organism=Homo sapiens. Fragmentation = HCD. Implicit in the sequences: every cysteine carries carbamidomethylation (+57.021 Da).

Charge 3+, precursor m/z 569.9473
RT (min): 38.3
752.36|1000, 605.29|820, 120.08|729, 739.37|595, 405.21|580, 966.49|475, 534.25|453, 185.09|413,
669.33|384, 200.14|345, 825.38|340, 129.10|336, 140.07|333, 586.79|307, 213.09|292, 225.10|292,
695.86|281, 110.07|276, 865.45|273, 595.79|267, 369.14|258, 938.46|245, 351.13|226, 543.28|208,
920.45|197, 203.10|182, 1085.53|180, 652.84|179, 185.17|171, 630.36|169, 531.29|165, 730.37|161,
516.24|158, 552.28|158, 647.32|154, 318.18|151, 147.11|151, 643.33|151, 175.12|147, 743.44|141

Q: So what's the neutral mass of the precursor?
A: With 1.00728 as the proton mass, (m/z − 1.00728) × 3 = 1706.820 Da.

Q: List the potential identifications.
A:
#1 ETSSLSHTLFAESGNK	0.99

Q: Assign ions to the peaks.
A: 752.36 (y(7)); 605.29 (y(6)); 120.08 (immonium F); 739.37 (y(14)(2+)); 405.21 (y(4)); 966.49 (y(9)); 534.25 (y(5)); 825.38 (b(8)-H2O); 129.10 (y(1)-H2O); 586.79 (y(11)-H2O(2+)); 213.09 (b(2)-H2O); 225.10 (int(SH)); 695.86 (y(13)(2+)); 110.07 (immonium H); 865.45 (y(8)); 595.79 (y(11)(2+)); 938.46 (b(9)-H2O); 203.10 (a(2)); 1085.53 (b(10)-H2O); 730.37 (y(14)-H2O(2+)); 516.24 (y(5)-H2O); 552.28 (b(10)(2+)); 318.18 (y(3)); 147.11 (y(1)); 643.33 (y(12)-H2O(2+))